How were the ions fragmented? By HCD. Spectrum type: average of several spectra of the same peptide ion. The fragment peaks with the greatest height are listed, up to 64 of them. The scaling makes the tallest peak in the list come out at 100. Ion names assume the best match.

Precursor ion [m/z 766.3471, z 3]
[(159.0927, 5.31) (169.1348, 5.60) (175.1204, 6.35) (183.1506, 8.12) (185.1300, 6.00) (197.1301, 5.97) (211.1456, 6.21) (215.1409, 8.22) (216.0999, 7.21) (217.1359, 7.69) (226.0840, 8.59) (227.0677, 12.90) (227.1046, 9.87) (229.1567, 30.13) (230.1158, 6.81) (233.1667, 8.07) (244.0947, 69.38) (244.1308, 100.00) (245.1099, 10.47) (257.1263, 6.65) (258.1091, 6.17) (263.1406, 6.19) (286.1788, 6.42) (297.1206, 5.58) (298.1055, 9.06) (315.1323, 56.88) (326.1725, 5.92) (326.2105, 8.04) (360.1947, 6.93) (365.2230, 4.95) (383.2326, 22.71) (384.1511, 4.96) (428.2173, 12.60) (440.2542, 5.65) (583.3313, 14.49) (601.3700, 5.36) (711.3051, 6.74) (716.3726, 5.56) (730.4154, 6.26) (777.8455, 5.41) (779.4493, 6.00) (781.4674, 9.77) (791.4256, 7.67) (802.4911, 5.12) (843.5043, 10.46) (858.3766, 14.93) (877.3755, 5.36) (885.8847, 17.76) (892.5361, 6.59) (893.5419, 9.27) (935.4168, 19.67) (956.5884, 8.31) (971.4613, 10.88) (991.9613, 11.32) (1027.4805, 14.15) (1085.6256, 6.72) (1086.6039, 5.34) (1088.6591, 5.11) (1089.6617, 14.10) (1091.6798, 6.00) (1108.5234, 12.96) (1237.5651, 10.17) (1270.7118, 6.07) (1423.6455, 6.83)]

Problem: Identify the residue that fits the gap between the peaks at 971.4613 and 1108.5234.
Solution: Spacing 137.0621 -> histidine (H), residue mass 137.0589.

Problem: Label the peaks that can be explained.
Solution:
159.0927 → imm. W
185.1300 → AL internal
216.0999 → a2
226.0840 → b2-H2O
227.0677 → b2-NH3
244.0947 → b2
257.1263 → QQ internal
297.1206 → y2
298.1055 → b3-NH3
315.1323 → b3
384.1511 → y3
428.2173 → b4
711.3051 → y6
777.8455 → y12++
858.3766 → y7
877.3755 → y14-NH3++
885.8847 → y14++
935.4168 → y15++
971.4613 → y8
991.9613 → y16++
1027.4805 → y17++
1108.5234 → y9
1237.5651 → y10
1423.6455 → y11

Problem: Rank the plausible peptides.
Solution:
1) DQALVTDMWEHLFQQASQQ + a sodium ion in place of a proton (+21.982 Da) (site open) [99%]

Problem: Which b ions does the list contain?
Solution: b2, b3 and b4.

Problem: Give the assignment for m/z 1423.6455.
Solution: The ion y11 gives the peak at m/z 1423.6455; it corresponds to the last 11 residues (WEHLFQQASQQ), charge 1+.